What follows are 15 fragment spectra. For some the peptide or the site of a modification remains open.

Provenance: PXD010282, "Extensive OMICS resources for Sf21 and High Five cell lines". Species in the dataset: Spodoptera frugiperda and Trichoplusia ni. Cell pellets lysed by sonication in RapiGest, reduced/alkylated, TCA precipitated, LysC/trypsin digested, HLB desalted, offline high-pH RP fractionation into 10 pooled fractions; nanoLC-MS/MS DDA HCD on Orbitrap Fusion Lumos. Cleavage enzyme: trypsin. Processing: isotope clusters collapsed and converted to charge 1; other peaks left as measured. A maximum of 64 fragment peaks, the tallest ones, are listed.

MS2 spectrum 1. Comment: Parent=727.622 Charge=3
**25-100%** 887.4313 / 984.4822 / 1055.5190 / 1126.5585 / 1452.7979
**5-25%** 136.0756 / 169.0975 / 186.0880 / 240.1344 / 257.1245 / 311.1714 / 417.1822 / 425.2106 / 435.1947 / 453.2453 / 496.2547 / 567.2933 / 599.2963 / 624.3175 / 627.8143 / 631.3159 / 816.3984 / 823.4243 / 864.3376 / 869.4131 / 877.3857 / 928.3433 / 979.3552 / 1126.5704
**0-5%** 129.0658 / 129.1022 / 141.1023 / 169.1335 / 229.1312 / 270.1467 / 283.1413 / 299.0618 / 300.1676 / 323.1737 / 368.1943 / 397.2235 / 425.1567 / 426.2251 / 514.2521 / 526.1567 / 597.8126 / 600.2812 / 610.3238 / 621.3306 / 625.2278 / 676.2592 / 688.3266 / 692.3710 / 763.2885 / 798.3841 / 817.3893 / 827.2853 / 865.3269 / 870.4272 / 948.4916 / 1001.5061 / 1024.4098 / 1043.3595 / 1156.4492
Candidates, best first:
1. QAHDAC[Carbamidomethyl]C[Carbamidomethyl]C[Carbamidomethyl]GHVFNPYC[Carbamidomethyl]GK	60%
2. other	40%
Matched peaks: 865.3269 y14²⁺, 129.1022 y1-H2O, 136.0756 imm. Y

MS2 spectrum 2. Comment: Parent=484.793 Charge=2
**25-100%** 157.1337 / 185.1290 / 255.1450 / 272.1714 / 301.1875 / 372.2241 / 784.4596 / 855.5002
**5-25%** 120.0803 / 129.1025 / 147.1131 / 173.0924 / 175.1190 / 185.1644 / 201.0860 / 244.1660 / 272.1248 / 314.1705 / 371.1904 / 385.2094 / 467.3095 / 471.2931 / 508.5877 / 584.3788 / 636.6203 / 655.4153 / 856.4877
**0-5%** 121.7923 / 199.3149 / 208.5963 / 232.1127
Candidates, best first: no confident match

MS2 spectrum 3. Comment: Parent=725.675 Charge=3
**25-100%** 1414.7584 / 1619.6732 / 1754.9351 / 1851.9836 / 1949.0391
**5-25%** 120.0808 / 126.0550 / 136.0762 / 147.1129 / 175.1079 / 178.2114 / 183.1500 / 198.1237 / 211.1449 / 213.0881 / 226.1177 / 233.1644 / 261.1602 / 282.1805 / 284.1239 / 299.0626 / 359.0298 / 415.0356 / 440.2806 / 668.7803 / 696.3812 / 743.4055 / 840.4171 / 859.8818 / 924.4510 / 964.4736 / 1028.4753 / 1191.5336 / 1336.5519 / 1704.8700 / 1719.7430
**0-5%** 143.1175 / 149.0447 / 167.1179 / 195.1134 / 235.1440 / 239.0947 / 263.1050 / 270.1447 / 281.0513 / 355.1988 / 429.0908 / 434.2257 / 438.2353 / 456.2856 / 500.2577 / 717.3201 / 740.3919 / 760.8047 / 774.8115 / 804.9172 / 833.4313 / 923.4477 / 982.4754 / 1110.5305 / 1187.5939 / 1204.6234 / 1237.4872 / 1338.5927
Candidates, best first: unidentified

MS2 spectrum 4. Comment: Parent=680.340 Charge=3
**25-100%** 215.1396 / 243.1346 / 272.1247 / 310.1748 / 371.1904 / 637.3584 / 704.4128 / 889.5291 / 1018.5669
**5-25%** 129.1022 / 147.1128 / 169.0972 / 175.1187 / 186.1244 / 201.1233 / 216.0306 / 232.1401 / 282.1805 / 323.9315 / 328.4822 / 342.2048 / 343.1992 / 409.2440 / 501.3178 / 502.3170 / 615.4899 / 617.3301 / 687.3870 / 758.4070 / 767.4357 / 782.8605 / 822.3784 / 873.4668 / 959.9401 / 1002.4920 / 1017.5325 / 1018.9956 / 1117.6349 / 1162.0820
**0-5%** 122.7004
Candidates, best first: no peptide assigned

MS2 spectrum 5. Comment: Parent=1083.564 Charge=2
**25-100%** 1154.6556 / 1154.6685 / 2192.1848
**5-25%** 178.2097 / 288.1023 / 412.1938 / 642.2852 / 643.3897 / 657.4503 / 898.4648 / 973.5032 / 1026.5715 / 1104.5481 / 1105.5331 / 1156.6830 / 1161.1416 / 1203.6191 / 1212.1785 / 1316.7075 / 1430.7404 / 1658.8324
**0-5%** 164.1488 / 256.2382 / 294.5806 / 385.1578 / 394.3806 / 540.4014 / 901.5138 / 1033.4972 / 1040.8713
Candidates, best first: unidentified

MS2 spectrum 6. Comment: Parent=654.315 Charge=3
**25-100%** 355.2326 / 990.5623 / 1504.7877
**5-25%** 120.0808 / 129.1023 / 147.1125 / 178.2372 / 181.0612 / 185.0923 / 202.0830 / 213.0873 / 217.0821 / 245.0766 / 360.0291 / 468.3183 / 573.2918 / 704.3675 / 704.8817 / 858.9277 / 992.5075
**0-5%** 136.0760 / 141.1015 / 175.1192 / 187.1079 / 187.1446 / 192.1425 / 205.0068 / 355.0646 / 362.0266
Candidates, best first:
1. DEPDPC[Carbamidomethyl]EKPNFGTLTLK	90%
Elemental formula: C85H133N21O30S | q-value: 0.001
Matched peaks: 147.1125 y1 +K, 990.5623 y9, 704.3675 y12²⁺ +C[Carbamidomethyl]EK, 1504.7877 y13 +P, 858.9277 y15²⁺ +PD, 245.0766 b2 +DE, 129.1023 y1-H2O, 217.0821 a2, 185.0923 PD-CO internal, 213.0873 PD internal, 120.0808 imm. F

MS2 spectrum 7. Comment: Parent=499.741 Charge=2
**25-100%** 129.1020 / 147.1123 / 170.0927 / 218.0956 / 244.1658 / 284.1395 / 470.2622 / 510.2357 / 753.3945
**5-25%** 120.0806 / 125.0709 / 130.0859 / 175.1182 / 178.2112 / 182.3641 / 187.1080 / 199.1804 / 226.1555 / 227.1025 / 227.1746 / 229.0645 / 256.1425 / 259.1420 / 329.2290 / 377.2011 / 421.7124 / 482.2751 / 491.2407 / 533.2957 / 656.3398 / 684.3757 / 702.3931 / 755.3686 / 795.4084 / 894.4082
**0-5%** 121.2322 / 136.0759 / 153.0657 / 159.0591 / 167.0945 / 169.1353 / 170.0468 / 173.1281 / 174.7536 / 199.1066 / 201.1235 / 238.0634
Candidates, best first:
1. NMPWPEPK	90%
Elemental formula: C46H67N11O12S | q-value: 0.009
Matched peaks: 147.1123 y1 +K, 244.1658 y2 +P, 470.2622 y4 +PE, 656.3398 y5 +W, 753.3945 y6 +P, 377.2011 y6²⁺, 129.1020 y1-H2O, 130.0859 y1-NH3, 226.1555 y2-H2O, 229.0645 b2-NH3, 218.0956 a2, 199.1066 PE-CO internal, 227.1025 PE internal, 256.1425 PW-CO internal, 284.1395 PW internal, 510.2357 PWPE internal

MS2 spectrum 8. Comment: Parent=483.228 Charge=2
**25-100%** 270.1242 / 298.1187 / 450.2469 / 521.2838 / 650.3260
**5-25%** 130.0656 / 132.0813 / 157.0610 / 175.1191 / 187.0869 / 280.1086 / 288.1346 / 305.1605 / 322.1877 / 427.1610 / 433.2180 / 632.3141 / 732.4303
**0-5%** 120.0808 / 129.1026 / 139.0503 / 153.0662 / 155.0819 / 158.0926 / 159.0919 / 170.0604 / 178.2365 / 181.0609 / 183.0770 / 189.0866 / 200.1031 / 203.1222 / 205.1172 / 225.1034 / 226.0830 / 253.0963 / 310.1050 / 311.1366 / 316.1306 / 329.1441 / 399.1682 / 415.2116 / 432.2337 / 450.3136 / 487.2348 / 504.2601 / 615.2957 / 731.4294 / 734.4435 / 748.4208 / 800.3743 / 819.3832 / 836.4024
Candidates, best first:
1. EWEAQFR	99%
Elemental formula: C44H60N12O13 | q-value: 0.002
Matched peaks: 175.1191 y1 +R, 322.1877 y2 +F, 450.2469 y3 +Q, 521.2838 y4 +A, 650.3260 y5 +E, 836.4024 y6 +W, 316.1306 b2 +EW, 158.0926 y1-NH3, 305.1605 y2-NH3, 432.2337 y3-H2O, 433.2180 y3-NH3, 504.2601 y4-NH3, 632.3141 y5-H2O, 819.3832 y6-NH3, 298.1187 b2-H2O, 427.1610 b3-H2O, 288.1346 a2, 200.1031 AQ internal, 311.1366 EAQ-H2O internal, 329.1441 EAQ internal, 120.0808 imm. F, 159.0919 imm. W

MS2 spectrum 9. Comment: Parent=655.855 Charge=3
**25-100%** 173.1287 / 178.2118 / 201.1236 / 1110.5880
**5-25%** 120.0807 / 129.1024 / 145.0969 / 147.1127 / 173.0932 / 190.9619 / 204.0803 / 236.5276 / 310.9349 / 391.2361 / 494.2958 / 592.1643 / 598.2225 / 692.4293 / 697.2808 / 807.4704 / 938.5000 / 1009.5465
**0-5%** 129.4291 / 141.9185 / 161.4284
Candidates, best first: no peptide assigned

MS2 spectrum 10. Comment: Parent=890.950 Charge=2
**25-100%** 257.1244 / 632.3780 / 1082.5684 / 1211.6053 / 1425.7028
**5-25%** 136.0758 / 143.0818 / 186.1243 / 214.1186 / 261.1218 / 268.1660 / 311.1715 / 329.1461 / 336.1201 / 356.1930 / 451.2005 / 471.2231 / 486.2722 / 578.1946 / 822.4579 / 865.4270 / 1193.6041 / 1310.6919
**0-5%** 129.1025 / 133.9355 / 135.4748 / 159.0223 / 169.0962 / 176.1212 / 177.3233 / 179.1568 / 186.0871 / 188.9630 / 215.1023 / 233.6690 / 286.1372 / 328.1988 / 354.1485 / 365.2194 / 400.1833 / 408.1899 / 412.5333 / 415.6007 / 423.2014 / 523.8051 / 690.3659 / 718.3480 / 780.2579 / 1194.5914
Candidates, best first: no peptide assigned

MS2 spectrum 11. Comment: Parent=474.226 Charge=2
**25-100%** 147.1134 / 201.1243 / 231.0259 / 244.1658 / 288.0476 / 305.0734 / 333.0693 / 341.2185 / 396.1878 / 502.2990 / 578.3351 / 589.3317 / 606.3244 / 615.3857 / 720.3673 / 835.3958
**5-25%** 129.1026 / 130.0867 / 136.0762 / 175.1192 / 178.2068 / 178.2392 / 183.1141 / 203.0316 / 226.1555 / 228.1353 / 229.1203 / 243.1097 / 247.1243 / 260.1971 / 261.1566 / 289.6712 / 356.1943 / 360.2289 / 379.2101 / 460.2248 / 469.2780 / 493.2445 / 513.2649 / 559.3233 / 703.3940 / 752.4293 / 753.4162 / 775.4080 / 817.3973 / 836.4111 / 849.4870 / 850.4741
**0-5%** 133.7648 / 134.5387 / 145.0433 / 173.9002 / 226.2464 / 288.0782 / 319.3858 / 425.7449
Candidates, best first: no peptide assigned

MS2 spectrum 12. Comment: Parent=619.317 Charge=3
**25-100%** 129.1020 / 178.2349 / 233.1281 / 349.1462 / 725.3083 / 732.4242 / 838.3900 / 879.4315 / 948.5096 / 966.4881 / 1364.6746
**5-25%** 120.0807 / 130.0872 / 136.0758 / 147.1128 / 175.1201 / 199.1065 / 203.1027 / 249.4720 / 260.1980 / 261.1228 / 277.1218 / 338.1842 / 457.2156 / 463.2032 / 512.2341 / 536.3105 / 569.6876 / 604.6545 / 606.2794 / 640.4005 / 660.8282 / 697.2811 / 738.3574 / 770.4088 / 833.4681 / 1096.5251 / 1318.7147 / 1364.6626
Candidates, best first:
1. KKEDTEEYLALM[Oxidation]ELK	80%
2. other	20%
Matched peaks: 147.1128 y1 +K, 260.1980 y2 +L, 833.4681 y7, 129.1020 b2²⁺ +KK, 512.2341 b8²⁺, 660.8282 b11²⁺ +LAL, 130.0872 y1-NH3, 136.0758 imm. Y

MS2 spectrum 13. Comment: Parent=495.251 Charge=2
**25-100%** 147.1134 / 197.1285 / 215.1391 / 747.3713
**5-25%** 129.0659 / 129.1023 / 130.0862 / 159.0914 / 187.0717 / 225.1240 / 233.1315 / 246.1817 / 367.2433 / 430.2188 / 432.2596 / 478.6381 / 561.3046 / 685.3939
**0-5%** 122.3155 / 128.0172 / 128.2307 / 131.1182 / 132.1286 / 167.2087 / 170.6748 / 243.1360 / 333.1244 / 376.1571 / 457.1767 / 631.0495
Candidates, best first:
1. EIGEEWVK	90%
Elemental formula: C45H68N10O15 | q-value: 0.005
Matched peaks: 147.1134 y1 +K, 246.1817 y2 +V, 432.2596 y3 +W, 561.3046 y4 +E, 747.3713 y6 +GE, 243.1360 b2 +EI, 129.1023 y1-H2O, 130.0862 y1-NH3, 225.1240 b2-H2O, 215.1391 a2, 187.0717 GE internal, 159.0914 imm. W

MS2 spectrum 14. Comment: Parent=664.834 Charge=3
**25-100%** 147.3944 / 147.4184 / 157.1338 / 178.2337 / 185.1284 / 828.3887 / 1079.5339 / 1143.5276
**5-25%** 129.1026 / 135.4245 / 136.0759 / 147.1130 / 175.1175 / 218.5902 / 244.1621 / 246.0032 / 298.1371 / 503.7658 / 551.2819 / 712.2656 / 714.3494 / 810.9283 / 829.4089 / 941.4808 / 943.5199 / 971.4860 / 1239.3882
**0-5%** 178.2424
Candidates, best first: none found

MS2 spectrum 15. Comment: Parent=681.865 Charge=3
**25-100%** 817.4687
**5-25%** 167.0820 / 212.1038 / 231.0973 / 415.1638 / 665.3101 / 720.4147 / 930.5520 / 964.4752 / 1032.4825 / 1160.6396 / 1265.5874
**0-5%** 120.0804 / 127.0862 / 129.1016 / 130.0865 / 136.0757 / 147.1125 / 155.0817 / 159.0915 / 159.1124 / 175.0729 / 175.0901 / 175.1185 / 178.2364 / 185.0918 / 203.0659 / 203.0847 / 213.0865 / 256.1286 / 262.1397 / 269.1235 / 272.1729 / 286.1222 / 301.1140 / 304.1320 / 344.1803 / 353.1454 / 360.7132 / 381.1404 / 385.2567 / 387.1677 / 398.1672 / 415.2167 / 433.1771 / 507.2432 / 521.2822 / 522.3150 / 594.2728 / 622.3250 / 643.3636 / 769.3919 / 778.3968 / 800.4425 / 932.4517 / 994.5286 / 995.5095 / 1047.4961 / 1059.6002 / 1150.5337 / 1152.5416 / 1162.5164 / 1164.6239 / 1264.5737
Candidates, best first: not identified